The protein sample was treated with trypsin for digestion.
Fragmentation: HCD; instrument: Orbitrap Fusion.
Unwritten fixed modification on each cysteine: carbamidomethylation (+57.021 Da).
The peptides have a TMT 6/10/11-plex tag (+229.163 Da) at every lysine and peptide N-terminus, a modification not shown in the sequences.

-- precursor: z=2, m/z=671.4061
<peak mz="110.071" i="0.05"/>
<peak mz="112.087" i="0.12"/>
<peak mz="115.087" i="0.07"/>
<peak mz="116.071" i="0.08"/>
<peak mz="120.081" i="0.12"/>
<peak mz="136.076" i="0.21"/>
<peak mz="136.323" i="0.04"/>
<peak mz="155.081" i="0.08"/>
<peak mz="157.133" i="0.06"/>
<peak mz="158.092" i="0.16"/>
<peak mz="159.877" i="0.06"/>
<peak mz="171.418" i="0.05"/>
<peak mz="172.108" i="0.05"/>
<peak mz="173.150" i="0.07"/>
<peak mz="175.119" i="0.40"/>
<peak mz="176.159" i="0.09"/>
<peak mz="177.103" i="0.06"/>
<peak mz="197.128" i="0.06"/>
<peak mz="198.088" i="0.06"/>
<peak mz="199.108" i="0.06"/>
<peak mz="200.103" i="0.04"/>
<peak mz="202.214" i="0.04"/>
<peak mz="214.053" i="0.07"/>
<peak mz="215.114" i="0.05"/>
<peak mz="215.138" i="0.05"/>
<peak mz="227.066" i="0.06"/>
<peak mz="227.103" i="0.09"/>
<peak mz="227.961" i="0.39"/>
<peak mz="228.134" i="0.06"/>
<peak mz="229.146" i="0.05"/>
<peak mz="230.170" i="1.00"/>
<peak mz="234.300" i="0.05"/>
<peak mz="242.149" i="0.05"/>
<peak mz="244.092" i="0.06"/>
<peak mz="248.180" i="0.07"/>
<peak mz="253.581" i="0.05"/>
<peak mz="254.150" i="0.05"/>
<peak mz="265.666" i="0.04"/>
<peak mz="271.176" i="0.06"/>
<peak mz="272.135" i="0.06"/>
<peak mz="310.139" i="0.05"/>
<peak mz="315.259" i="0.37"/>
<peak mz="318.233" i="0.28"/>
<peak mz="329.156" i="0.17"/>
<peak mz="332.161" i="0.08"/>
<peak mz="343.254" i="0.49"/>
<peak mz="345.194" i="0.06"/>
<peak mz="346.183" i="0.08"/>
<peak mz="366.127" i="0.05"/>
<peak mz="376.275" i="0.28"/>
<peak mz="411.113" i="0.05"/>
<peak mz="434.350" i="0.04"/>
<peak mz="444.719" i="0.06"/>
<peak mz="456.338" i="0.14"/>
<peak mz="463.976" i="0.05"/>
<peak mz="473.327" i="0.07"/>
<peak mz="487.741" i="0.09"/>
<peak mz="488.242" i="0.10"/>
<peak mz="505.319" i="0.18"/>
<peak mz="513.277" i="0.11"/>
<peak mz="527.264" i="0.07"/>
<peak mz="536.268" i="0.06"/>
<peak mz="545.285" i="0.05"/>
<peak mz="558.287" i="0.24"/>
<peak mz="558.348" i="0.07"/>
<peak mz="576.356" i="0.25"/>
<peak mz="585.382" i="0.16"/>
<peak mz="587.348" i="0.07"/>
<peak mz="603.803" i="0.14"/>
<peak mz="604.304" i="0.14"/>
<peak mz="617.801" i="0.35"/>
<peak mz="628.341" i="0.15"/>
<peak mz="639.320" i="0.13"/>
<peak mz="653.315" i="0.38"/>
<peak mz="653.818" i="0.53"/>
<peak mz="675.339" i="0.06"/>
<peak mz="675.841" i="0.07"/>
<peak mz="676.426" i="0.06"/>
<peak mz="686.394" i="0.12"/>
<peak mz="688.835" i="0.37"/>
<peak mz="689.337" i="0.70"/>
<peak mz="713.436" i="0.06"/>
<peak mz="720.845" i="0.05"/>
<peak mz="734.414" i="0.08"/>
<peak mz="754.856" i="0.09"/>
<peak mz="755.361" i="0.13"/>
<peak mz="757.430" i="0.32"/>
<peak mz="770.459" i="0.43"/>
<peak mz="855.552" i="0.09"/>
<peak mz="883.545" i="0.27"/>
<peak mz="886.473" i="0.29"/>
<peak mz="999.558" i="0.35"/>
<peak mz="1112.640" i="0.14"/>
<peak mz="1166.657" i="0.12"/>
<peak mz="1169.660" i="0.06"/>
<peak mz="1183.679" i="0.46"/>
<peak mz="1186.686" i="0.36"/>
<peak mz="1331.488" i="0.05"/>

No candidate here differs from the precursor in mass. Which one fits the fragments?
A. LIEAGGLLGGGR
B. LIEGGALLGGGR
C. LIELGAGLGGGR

A.

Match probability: 0.99
Fragment matches: 112.087 = immonium R-NH3 | 158.092 = y1-NH3 | 175.119 = y1 | 215.114 = y2-NH3 | 228.134 = GGL internal | 230.170 = cleaved tag | 272.135 = y3-NH3 | 315.259 = a1 | 329.156 = y4-NH3 | 343.254 = b1 | 346.183 = y4 | 456.338 = b2 | 585.382 = b3 | 686.394 = y8 | 713.436 = b5 | 757.430 = y9 | 770.459 = b6 | 855.552 = a7 | 883.545 = b7 | 886.473 = y10 | 999.558 = y11